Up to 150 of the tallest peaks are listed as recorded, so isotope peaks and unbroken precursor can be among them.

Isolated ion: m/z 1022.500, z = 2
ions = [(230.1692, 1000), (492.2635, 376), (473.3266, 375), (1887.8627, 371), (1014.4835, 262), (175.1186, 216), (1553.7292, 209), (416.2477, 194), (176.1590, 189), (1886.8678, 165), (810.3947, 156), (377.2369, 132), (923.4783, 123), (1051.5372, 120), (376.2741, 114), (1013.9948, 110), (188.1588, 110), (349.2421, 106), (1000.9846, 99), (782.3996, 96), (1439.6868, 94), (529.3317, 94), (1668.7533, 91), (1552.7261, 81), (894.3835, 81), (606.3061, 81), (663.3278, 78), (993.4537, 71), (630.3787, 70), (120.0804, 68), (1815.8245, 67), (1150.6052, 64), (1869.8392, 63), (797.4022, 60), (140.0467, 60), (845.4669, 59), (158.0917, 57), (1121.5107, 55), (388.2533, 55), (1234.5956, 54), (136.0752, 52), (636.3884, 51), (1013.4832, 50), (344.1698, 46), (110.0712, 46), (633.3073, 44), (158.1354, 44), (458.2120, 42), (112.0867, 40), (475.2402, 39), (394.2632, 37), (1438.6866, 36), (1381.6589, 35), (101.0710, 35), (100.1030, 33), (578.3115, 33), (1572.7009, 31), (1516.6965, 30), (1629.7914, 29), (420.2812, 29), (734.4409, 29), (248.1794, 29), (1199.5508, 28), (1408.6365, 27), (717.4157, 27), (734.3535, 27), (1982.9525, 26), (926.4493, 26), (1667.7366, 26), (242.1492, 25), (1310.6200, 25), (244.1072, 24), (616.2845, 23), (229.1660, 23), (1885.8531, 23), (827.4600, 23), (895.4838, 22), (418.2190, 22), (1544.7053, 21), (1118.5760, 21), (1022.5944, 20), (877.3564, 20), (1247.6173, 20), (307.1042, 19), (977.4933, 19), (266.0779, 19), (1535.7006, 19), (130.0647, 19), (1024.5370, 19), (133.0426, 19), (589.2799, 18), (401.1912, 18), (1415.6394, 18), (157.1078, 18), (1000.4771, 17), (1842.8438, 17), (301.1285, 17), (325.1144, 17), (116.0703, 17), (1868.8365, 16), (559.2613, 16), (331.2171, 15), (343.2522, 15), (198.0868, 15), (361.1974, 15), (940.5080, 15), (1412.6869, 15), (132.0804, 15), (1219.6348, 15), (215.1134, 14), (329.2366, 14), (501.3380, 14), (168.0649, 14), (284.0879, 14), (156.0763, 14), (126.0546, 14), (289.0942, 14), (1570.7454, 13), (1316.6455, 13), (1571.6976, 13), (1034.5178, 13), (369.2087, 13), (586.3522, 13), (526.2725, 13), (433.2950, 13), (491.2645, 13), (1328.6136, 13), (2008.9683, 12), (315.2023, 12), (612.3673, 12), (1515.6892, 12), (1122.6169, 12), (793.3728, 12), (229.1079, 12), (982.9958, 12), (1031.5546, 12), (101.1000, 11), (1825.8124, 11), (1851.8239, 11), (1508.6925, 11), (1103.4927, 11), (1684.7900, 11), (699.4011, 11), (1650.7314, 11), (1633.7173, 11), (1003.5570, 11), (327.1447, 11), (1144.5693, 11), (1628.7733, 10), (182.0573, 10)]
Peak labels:
y1 175.1186
y2 361.1974
y3 418.2190
y4 475.2402
y6 633.3073
y7 734.3535
y8 894.3835
y9 993.4537
y10 1121.5107
y11 1234.5956
y12 1381.6589
y13 1438.6866
y14 1552.7261
b1 377.2369
b2 492.2635
b3 606.3061
b4 663.3278
b5 810.3947
b6 923.4783
b7 1051.5372
b8 1150.6052
y1-H2O 157.1078
y1-NH3 158.0917
y2-NH3 344.1698
y3-NH3 401.1912
y4-NH3 458.2120
y5-NH3 559.2613
y6-NH3 616.2845
y8-NH3 877.3564
y10-H2O 1103.4927
y14-NH3 1535.7006
y15-NH3 1650.7314
b3-NH3 589.2799
b5-NH3 793.3728
b7-NH3 1034.5178
a1 349.2421
a3 578.3115
a5 782.3996
a6 895.4838
a8 1122.6169
prec-H2O(2+) 1013.4832
internal-GGW 301.1285
immonium Q 101.0710
immonium R-NH3 112.0867
immonium F 120.0804
immonium C(cam) 133.0426
cleaved tag 230.1692
Candidate sequences:
1. [TMT6plex]-FDNGFLQVC[Carbamidomethyl]TGTGGWR [0.99]
Elemental formula: C88[13C]4H135N24[15N]O26S
Explained intensity: 45%
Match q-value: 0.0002
From protein: Uncharacterized protein (NEMVEDRAFT_v1g213154, A7SJB9)
Protein positions: 477-492
Organism: Nematostella vectensis
Precursor neutral mass: 2042.985 Da
Stretches of unproven order: G11-T12

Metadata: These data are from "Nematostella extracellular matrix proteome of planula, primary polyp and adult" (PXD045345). Sample origin: Nematostella vectensis. Experimental condition: material: decellularized mesoglea (extracellular matrix). Proteolysis was carried out with trypsin. Mass spectrometer: Q Exactive.